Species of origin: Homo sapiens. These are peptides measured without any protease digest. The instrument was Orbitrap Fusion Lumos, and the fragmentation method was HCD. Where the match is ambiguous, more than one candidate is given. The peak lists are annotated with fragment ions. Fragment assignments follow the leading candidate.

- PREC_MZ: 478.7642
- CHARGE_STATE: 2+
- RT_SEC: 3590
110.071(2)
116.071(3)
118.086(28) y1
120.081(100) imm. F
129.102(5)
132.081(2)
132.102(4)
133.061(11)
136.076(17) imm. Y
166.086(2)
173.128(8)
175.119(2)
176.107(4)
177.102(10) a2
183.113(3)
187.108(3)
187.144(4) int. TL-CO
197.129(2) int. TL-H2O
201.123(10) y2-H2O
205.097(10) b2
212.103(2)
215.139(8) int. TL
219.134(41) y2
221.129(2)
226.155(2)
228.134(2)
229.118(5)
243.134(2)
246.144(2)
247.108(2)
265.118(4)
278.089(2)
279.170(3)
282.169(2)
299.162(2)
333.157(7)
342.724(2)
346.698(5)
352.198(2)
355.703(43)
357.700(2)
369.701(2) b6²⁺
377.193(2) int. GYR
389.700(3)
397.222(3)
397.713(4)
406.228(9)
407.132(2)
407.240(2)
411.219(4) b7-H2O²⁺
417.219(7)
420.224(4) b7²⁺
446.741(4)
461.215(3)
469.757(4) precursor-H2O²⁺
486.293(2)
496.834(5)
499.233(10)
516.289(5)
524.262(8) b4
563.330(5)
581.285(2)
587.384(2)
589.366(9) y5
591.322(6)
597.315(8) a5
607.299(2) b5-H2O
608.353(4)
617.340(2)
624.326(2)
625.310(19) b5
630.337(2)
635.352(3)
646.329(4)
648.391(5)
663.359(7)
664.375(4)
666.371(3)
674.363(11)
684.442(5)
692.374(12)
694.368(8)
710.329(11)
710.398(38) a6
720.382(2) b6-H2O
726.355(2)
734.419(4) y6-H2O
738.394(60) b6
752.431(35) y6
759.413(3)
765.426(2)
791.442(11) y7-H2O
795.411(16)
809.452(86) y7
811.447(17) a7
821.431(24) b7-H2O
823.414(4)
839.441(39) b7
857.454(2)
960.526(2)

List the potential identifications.
FGYRTLTV, 99%